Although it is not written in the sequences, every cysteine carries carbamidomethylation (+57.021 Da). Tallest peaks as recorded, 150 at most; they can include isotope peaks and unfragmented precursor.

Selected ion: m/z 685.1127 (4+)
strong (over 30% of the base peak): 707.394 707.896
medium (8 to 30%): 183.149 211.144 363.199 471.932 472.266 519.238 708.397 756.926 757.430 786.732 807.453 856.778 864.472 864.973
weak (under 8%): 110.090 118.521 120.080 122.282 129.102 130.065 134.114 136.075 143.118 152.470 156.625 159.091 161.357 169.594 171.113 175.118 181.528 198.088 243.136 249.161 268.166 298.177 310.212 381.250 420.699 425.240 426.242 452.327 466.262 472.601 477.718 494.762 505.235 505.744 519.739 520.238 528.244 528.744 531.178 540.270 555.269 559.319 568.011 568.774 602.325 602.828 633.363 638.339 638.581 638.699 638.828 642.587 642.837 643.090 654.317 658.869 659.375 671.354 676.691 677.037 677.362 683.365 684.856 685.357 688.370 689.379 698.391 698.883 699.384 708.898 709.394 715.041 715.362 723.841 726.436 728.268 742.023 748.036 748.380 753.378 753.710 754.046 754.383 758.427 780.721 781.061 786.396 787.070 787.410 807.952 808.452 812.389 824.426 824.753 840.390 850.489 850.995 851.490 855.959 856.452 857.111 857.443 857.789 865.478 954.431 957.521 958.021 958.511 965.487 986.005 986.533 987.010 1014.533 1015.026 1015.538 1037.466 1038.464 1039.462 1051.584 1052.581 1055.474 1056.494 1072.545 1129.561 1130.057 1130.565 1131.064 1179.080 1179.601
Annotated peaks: 175.12 = y1+, 363.20 = y3+, 688.37 = y6+, 494.76 = y9++, 602.33 = y11++, 658.87 = y12++, 707.39 = y13++, 471.93 = y13+++, 756.93 = y14++, 807.45 = y15++, 864.47 = y16++, 957.52 = y17++, 1014.53 = y19++, 676.69 = y19+++, 715.04 = y20+++, 1129.56 = y21++, 753.38 = y21+++, 786.40 = y22+++, 856.45 = y24+++, 642.59 = y24++++, 171.11 = b2+, 268.17 = b3+, 381.25 = b4+, 824.43 = b9+, 698.39 = y13-H2O++, 698.88 = y13-NH3++, 855.96 = y16-NH3++, 1179.60 = b23-NH3++, 143.12 = a2+, 183.15 = int. LP-CO, 211.14 = int. LP, 298.18 = int. TVP, 310.21 = int. PLV, 425.24 = int. PLVD, 540.27 = int. PLVDD, 159.09 = immonium W, 426.24 = int. PLVD isotope, 472.27 = y13+++ isotope, 472.60 = y13+++ 2nd isotope, 602.83 = y11++ isotope, 642.84 = y24++++ isotope, 643.09 = y24++++ 2nd isotope, 659.38 = y12++ isotope, 699.38 = y13-NH3++ isotope, 707.90 = y13++ isotope, 708.40 = y13++ 2nd isotope, 708.90 = y13++ 3rd isotope, 753.71 = y21+++ isotope, 754.05 = y21+++ 2nd isotope, 754.38 = y21+++ 3rd isotope, 757.43 = y14++ isotope, 786.73 = y22+++ isotope, 787.07 = y22+++ 2nd isotope, 787.41 = y22+++ 3rd isotope, 807.95 = y15++ isotope, 808.45 = y15++ 2nd isotope, 864.97 = y16++ isotope, 865.48 = y16++ 2nd isotope, 958.02 = y17++ isotope, 1015.03 = y19++ isotope, 1130.06 = y21++ isotope, 1130.57 = y21++ 2nd isotope, 1131.06 = y21++ 3rd isotope
Matches: {"GLPLVDDGGWNTVPISKGSRPIDTSR": 0.99}
Mods: none
Elemental formula: C119H193N35O39
Precursor error: +0.8 ppm
Share of listed intensity explained: 71%
Bond coverage: 17 of 25
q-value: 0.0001
Source protein: Eukaryotic translation initiation factor 4 gamma 1 (EIF4G1, Q04637)
Location: 1043-1068
Taxon: Homo sapiens
Precursor neutral mass: 2736.422 Da
Order not fixed by the main ion series: G1-L2, S16-K17, G18-R20, P21-D23, T24-S25

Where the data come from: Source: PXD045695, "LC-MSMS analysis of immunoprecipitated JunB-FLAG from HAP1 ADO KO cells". Sample origin: Homo sapiens. Experimental condition: strain: HAP1; material: cells; genotype: ADO knockout, transfected with JUNB-FLAG plasmid; health: chronic myelogenous leukemia derived cell line; treatment: non-targeting control siRNA; dose: 25 nM siRNA; medium: IMDM; extract: JUNB-FLAG immunoprecipitation (Flag-Trap), Arg-C digest. The instrument was Orbitrap Eclipse, and the fragmentation method was HCD.